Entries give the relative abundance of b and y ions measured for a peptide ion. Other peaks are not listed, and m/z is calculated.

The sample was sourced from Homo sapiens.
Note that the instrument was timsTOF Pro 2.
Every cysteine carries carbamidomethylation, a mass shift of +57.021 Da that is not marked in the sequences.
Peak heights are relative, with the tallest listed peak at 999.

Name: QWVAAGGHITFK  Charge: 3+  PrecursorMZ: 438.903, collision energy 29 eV
294.181	409	y2
315.145	519	b2
323.190	526	y5^2
351.700	501	y6^2
380.211	624	y7^2
395.229	280	y3
414.214	519	b3
415.730	421	y8^2
451.248	627	y9^2
508.313	249	y4
613.309	409	b6
645.372	529	y5
702.393	188	y6
759.415	999	y7
830.452	584	y8
901.489	178	y9

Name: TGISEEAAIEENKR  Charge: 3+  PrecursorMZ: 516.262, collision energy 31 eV
272.160	31	b3
303.214	165	y2
338.175	44	y5^2
359.193	191	b4
417.257	181	y3
430.235	188	y7^2
465.754	351	y8^2
530.275	178	y9^2
546.299	392	y4
594.796	230	y10^2
617.278	212	b6
638.312	999	y11^2
675.342	331	y5
694.854	154	y12^2
723.365	256	y13^2
759.352	195	b8
788.426	198	y6
859.463	186	y7
930.500	291	y8
1059.543	207	y9
1188.585	175	y10
1275.618	130	y11

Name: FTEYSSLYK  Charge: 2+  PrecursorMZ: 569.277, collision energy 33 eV
249.123	628	b2
310.176	985	y2
423.260	285	y3
510.292	601	y4
597.324	999	y5
715.293	144	b6
760.388	546	y6
889.430	694	y7
990.478	419	y8
991.441	141	b8